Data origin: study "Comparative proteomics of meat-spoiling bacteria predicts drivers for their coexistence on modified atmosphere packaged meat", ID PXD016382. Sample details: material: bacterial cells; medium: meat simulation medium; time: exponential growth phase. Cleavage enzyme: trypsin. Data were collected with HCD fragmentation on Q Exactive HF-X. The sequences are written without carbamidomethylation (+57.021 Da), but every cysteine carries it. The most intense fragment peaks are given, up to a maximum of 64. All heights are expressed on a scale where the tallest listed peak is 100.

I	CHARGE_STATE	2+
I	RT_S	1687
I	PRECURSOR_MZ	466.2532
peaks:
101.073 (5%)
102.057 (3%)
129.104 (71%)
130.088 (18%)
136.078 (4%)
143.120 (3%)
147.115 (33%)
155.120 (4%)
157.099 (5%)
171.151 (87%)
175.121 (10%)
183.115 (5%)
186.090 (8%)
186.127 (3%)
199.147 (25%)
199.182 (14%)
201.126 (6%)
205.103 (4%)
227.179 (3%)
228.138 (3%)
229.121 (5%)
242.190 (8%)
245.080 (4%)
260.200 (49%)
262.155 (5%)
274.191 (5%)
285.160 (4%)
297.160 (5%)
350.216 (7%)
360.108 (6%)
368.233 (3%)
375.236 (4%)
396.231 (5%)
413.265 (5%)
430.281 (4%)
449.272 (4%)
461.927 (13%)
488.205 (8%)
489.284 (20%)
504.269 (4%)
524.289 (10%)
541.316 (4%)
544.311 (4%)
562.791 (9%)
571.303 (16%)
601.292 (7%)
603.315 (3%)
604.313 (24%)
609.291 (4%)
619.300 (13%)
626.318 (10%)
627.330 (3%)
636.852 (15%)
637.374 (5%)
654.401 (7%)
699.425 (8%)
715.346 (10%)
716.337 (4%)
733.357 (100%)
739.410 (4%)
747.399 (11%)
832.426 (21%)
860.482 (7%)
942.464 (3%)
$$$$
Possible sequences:
* VVEDNLSR	99%
Modified residues: none | Calculated mass: 930.4771 Da | Precursor mass error: +15.9 ppm | Intensity explained: 40% | Bonds covered: 7 of 7 | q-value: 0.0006 | Source protein: Ribonuclease J (rnj, A0AAW9K6W0) | Protein's organism: Carnobacterium maltaromaticum | Stretches of unproven order: none
Fragment matches: 175.121 [y1] | 262.155 [y2] | 375.236 [y3] | 489.284 [y4] | 604.313 [y5] | 733.357 [y6] | 832.426 [y7] | 199.147 [b2] | 715.346 [y6-H2O] | 716.337 [y6-NH3] | 171.151 [a2] | 102.057 [imm E]